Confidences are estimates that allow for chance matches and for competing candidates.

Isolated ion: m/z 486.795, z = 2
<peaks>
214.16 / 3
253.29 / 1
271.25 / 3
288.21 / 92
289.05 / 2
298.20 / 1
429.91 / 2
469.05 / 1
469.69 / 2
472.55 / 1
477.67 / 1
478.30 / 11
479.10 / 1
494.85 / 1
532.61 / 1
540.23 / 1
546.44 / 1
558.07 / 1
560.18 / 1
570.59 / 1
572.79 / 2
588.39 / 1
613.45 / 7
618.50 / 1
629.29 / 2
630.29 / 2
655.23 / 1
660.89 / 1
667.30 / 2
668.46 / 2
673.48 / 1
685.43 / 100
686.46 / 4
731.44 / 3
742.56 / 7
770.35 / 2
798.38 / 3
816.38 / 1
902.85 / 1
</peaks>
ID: SVTPKATLR
ID confidence: 45%
Measured neutral mass: 971.575 Da
Peak assignments:
ion	m/z
y6	685.43
y2 or b3	288.21
y6 iso1	686.46
b8	798.38
y2-NH3	271.25

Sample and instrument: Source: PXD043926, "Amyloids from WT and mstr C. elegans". Derived from Caenorhabditis elegans. Young adult worms homogenized in NP-40 lysis buffer, Benzonase-treated; insoluble pellet washed, amyloids recovered in water washes and salted out with 200 mM NaCl; trypsin and chymotrypsin digestion; Orbitrap Fusion Lumos LC-MS/MS. Sample details: strain: N2; genotype: wild type; material: whole worms; time: young adult; extract: amyloid enrichment (water-recovered, NaCl-precipitated insoluble fraction). Protein cleavage by trypsin. Peptides were fragmented with HCD and the spectra were recorded on Orbitrap Fusion Lumos. Expect fragment mass errors of up to 0.5 m/z.